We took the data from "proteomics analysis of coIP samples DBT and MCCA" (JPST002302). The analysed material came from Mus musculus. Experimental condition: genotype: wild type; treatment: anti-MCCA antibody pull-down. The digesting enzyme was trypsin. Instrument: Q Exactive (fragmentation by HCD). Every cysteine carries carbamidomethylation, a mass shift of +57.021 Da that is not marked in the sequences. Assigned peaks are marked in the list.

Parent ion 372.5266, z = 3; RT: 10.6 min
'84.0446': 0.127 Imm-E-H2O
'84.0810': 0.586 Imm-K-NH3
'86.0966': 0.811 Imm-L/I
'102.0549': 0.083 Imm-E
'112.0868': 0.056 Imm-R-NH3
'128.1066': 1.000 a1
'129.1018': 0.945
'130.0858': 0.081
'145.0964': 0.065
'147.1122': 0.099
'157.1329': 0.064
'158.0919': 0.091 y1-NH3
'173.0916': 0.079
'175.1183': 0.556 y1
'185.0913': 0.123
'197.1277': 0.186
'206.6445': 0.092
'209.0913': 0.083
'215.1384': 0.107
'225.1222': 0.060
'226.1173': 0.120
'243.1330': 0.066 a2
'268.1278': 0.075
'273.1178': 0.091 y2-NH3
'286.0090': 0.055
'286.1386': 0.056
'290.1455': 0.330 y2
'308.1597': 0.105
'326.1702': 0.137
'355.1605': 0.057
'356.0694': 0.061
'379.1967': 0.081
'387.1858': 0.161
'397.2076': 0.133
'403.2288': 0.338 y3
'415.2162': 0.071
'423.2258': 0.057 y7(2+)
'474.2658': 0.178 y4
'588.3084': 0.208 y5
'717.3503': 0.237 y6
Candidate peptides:
1. [+42.0106]-LDKENAIDR (0.45)
2. [+42.0106]-LDKENALDR (0.45)
These differ only by I and L, which have the same mass.
Observed mass: 1114.558 Da